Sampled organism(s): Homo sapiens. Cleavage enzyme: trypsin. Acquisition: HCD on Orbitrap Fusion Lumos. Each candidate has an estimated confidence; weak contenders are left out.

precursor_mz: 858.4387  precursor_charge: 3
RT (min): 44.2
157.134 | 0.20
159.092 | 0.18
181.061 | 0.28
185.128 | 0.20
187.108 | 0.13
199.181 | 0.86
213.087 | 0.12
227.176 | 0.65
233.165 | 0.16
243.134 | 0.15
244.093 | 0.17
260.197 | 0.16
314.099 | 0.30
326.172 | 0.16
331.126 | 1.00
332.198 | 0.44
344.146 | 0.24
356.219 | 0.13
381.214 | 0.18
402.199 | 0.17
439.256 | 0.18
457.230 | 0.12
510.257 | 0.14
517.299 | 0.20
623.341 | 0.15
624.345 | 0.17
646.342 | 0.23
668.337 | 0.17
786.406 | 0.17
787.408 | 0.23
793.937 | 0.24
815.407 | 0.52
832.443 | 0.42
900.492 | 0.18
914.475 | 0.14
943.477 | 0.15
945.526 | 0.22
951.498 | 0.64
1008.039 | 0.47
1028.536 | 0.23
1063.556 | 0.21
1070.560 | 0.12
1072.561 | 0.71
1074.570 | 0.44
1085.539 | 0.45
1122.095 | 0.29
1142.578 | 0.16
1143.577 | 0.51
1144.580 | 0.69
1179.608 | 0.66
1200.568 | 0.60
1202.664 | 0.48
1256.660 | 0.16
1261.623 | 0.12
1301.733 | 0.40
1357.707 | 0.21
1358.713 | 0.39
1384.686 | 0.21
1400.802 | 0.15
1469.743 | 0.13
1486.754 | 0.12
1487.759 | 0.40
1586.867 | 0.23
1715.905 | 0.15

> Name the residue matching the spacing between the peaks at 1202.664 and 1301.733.
Here the gap is 99.069, a match for valine (V) with its residue mass of 99.068.

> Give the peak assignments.
y2 (260.197); y4 (517.299); y5 (646.342); y7 (832.443); y8 (945.526); y9 (1074.570); y10 (1202.664); y11 (1301.733); y12 (1400.802); y14 (1586.867); y14(2+) (793.937); y15 (1715.905); y16(2+) (951.498); y17(2+) (1008.039); y18(2+) (1072.561); y19(2+) (1122.095); y20(2+) (1179.608); b3 (331.126); y18-H2O(2+) (1063.556); b3-NH3 (314.099); internal SV (187.108); internal EL (243.134); internal QD (244.093); internal DVE (344.146); internal DVEL (457.230); imm W (159.092)

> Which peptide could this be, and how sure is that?
SQDVELWEGEVVKELSVEEQIK (confidence 99%)

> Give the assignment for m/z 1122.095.
At m/z 1122.095 the ion is y19(2+), which denotes the last 19 residues (VELWEGEVVKELSVEEQIK), charge 2+.

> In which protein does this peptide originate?
LIM domain and actin-binding protein 1 (LIMA1, Q9UHB6), residues 726 to 747.

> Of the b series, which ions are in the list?
b3.